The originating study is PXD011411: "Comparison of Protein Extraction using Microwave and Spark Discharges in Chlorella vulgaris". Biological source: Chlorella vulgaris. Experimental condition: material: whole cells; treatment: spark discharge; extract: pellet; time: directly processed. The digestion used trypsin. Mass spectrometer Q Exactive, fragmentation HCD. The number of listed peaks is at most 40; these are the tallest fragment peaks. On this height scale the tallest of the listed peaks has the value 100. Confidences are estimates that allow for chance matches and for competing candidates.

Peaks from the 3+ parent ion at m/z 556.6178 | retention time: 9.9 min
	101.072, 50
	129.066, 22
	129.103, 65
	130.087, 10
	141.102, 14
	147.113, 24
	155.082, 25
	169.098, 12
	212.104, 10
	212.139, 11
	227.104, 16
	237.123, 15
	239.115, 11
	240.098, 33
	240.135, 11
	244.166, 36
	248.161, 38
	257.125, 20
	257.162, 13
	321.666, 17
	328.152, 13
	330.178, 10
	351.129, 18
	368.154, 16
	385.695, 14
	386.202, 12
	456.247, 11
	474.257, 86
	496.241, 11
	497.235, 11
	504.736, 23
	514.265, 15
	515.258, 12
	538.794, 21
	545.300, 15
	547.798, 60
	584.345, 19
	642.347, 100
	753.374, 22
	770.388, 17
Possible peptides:
#1 KQEQQQQQPAPETK	near certain
PTMs: none
Formula: C69H114N22O26
Monoisotopic mass: 1666.8275 Da
Precursor error: +2.5 ppm
Share of listed intensity explained: 64%
Source protein: 26S proteasome complex subunit SEM1 (D9Q98_010638, A0A9D4TEI8)
Protein positions: 70-83
Protein's organism: Chlorella vulgaris
Observed mass: 1666.832 Da
Residues the ladder does not order: K1-Q2, P11-E12
Ions assigned:
m/z 147.113: y(1)
m/z 248.161: y(2)
m/z 474.257: y(4)
m/z 545.300: y(5)
m/z 642.347: y(6)
m/z 257.162: b(2)
m/z 386.202: b(3)
m/z 514.265: b(4)
m/z 321.666: b(5)^2+
m/z 770.388: b(6)
m/z 385.695: b(6)^2+
m/z 129.103: y(1)-H2O
m/z 130.087: y(1)-NH3
m/z 456.247: y(4)-H2O
m/z 753.374: y(7)-NH3
m/z 240.135: b(2)-NH3
m/z 497.235: b(4)-NH3
m/z 141.102: PA-CO internal
m/z 169.098: PA internal
m/z 227.104: PE internal
m/z 257.125: QQ internal
m/z 328.152: PET internal
m/z 496.241: PAPET internal
m/z 101.072: immonium Q